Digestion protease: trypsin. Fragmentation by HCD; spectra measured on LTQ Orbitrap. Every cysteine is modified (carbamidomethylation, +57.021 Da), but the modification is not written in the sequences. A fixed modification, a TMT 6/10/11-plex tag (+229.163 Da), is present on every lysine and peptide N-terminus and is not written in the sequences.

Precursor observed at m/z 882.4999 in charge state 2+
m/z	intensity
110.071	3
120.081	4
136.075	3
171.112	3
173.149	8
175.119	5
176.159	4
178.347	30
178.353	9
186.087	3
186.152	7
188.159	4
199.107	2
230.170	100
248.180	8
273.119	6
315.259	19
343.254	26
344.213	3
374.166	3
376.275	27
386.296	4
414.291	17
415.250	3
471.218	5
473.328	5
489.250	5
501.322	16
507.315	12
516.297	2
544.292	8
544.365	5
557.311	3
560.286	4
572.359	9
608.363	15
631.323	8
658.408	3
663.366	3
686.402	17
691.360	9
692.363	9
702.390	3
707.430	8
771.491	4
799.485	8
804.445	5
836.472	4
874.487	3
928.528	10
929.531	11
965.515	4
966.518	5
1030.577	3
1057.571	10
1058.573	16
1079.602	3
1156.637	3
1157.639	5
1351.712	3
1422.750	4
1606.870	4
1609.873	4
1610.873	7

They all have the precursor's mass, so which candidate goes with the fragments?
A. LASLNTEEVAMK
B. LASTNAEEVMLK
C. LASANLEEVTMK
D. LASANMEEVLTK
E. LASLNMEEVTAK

Select C (LASANLEEVTMK).

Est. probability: 99%
Fragment matches: intact tag (230.170); SAN internal (273.119); a1 (315.259); b1 (343.254); y1 (376.275); a2 (386.296); b2 (414.291); a3 (473.328); b3 (501.322); y2 (507.315); a4 (544.365); b4 (572.359); y3 (608.363); a5 (658.408); b5 (686.402); y4 (707.430); a6 (771.491); b6 (799.485); y5 (836.472); b7 (928.528); b7+i (929.531); y6 (965.515); b8 (1057.571); b9 (1156.637)